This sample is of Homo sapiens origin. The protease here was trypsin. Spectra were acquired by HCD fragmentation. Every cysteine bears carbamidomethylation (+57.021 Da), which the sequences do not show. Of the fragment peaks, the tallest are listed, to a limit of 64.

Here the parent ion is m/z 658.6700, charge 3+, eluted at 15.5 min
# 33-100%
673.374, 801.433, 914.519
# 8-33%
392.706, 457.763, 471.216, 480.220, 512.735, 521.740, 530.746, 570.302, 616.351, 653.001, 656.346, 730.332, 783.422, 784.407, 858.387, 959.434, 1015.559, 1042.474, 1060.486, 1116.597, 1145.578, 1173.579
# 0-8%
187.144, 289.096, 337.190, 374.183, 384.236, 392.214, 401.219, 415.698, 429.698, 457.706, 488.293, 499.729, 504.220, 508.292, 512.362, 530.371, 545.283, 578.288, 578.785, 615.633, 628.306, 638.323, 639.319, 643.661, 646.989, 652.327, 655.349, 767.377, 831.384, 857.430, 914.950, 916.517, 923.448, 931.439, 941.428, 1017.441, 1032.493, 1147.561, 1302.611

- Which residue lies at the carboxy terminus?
  Lysine (K).

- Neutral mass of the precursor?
  Evaluating 3 × (m/z − 1.00728) gives 1972.988 Da.

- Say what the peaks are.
  488.29,y4
616.35,y5 +Q
673.37,y6 +G
337.19,y6^2+
801.43,y7 +Q
401.22,y7^2+
914.52,y8 +I
457.76,y8^2+
1015.56,y9 +T
508.29,y9^2+
1116.60,y10 +T
767.38,y13^2+ +ECQ
384.24,b3 +VQR
570.30,b5 +GE
730.33,b6 +C
858.39,b7 +Q
429.70,b7^2+
959.43,b8 +T
480.22,b8^2+
1060.49,b9 +T
530.75,b9^2+
1173.58,b10 +I
857.43,b15^2+
656.35,y6-NH3
784.41,y7-NH3
392.71,y7-NH3^2+
941.43,b8-H2O
471.22,b8-H2O^2+
1042.47,b9-H2O
521.74,b9-H2O^2+
578.29,b10-H2O^2+
578.79,b10-NH3^2+
931.44,a8
1032.49,a9
1145.58,a10
653.00,p-NH3^3+
289.10,int CQ

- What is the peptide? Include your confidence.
  VQRGECQTTIQGQARNK (99%)